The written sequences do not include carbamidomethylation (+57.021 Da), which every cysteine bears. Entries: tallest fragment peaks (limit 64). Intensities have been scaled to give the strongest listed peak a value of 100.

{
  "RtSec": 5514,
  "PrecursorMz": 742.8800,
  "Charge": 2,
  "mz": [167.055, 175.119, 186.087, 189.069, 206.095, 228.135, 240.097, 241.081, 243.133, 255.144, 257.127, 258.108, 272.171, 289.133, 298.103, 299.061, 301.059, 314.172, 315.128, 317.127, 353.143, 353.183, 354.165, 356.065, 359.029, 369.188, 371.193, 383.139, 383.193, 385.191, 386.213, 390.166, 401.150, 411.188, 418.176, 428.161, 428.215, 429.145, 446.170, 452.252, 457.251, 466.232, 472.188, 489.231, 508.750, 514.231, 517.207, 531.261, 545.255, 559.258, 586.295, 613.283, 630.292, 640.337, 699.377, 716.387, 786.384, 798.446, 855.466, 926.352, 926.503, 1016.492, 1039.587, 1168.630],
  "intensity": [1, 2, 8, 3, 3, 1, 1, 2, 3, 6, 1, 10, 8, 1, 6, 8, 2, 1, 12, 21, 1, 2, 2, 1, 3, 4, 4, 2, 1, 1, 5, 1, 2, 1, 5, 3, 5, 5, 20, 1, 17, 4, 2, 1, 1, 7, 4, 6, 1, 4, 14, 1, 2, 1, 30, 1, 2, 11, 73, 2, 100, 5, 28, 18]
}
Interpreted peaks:
| m/z | ion |
|---|---|
| 175.119 | y1 +R |
| 272.171 | y2 +P |
| 386.213 | y3 +N |
| 457.251 | y4 +A |
| 586.295 | y5 +E |
| 699.377 | y6 +I |
| 798.446 | y7 +V |
| 855.466 | y8 +G |
| 926.503 | y9 +A |
| 1039.587 | y10 +I |
| 1168.630 | y11 +E |
| 189.069 | b2 +MG |
| 317.127 | b3 +Q |
| 446.170 | b4 +E |
| 559.258 | b5 +I |
| 630.292 | b6 +A |
| 786.384 | b8 +GV |
| 255.144 | y2-NH3 |
| 369.188 | y3-NH3 |
| 640.337 | y12-NH3++ |
| 428.161 | b4-H2O |
| 429.145 | b4-NH3 |
| 289.133 | a3 |
| 418.176 | a4 |
| 531.261 | a5 |
| 186.087 | int GQ |
| 228.135 | int AGV |
| 240.097 | int QE-H2O |
| 243.133 | int EI |
| 258.108 | int QE |
| 314.172 | int EIA |
| 315.128 | int GQE |
| 353.183 | int QEI-H2O |
| 371.193 | int QEI |
| 428.215 | int GQEI |
Call: MGQEIAGVIEANPR
Estimated confidence: very strong
Competing matches: n/a
Mods: none | Calculated mass: 1483.7453 Da | Species: Bdellovibrio bacteriovorus | Order taken from the database: M1-G2

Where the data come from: The sample: organism: Bdellovibrio bacteriovorus; material: cells; extract: whole cell extract; method: Q Exactive, HCD, 120 min gradient. The digesting enzyme was trypsin. Fragmented using HCD.